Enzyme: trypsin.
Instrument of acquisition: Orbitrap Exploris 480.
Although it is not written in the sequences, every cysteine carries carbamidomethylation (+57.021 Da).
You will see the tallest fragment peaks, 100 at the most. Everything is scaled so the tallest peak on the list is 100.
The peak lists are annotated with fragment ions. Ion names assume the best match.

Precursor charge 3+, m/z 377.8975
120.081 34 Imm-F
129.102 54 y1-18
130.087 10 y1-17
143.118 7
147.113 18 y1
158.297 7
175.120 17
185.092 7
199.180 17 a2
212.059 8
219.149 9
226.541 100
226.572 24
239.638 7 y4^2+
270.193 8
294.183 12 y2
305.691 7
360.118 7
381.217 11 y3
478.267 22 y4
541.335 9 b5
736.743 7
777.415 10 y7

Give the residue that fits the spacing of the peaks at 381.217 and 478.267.
Gap 97.050: proline (P), residue mass 97.053.

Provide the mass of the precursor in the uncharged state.
It is 1130.671 Da, since (m/z − 1.00728) × 3 gives that value.

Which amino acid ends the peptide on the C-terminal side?
Lysine, K.

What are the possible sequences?
#1 IIKGEIPSFK (99%)

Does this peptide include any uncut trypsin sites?
Yes, 1; the enzyme did not cut after K3.

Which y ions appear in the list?
y1, y2, y3, y4 and y7.

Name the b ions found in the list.
b5.

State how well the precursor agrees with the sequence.
Theory gives m/z 377.8973; the error is then +0.6 ppm.